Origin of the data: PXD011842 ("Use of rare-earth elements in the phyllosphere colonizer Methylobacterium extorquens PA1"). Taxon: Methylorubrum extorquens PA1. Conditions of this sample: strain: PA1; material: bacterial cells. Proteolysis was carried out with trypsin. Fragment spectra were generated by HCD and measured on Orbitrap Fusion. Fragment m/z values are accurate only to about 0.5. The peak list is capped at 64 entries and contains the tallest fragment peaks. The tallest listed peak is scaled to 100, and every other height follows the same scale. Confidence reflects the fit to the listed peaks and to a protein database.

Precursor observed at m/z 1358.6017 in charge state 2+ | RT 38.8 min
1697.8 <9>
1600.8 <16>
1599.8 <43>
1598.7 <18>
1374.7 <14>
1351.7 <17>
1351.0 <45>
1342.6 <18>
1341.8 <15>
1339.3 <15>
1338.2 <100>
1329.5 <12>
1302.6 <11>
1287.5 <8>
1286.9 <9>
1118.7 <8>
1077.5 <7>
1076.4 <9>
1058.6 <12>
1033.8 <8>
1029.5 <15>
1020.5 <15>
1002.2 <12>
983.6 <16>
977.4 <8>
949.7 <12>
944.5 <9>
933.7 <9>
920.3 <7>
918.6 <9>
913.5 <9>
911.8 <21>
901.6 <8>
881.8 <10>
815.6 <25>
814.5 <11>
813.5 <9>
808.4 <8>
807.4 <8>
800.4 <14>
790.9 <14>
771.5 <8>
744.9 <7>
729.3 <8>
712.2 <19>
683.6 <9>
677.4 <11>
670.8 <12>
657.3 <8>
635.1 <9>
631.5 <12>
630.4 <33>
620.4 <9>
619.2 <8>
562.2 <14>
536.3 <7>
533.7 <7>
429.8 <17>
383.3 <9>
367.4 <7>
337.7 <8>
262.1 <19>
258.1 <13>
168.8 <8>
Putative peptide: no peptide assigned
Neutral mass: 2715.189 Da